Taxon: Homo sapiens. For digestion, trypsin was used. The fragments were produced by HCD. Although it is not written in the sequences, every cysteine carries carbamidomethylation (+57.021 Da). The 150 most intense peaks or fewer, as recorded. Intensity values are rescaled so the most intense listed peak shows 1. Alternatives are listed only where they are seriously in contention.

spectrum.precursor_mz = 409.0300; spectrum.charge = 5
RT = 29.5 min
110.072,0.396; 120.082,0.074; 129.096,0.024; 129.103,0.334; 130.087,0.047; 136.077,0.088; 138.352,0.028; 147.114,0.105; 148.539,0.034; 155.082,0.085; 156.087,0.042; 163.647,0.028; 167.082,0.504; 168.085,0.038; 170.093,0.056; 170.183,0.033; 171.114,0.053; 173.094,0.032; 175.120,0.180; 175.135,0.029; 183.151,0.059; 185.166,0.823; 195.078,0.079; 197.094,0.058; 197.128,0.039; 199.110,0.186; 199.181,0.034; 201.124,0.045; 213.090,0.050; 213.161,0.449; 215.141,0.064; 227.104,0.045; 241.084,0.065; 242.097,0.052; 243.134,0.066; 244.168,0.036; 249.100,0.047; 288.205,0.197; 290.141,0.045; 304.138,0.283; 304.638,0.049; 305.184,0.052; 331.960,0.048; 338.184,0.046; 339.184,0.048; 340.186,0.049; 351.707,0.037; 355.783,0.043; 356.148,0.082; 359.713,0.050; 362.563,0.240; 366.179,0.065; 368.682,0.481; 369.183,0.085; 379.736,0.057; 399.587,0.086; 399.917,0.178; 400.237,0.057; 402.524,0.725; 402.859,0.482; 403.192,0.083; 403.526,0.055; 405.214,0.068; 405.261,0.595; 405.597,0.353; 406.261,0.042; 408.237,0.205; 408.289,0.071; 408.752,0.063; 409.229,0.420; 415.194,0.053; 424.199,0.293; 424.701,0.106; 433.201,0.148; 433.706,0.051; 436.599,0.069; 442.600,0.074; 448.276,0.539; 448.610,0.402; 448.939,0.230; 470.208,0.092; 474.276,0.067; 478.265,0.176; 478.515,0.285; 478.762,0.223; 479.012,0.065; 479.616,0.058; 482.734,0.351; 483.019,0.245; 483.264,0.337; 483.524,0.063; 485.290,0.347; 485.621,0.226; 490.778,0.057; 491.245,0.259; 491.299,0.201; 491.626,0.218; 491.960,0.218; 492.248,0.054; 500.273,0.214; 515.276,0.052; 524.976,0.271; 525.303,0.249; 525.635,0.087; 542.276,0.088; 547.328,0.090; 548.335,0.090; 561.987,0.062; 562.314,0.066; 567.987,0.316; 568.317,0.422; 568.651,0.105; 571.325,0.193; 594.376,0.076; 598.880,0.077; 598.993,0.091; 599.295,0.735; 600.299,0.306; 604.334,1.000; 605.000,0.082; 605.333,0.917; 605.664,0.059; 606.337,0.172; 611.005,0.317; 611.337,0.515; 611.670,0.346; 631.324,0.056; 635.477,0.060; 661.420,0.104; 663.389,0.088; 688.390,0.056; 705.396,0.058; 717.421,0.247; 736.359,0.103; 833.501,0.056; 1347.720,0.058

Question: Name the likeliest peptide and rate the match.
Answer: IPEETEEPIRPRPPRPK
P(correct): 0.90
Lower-ranked matches: none

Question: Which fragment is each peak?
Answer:
  129.103 y1-H2O
  130.087 y1-NH3
  147.114 y1
  183.151 a2
  244.168 y2
  340.186 b3
  405.261 y10+++
  405.597 y10+++ isotope
  448.276 y11+++
  448.610 y11+++ isotope
  483.264 b12+++
  491.299 y12+++
  524.976 y13+++
  567.987 y14+++
  568.317 y14+++ isotope
  568.651 y14+++ 2nd isotope
  594.376 y5
  598.880 y10-NH3++
  611.005 y15+++
  611.337 y15+++ isotope
  611.670 y15+++ 2nd isotope
  663.389 y11-NH3++

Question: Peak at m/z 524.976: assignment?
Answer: It is y13+++ at m/z 524.976: the last 13 residues (TEEPIRPRPPRPK), charge 3+.

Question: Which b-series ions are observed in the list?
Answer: b3 and b12.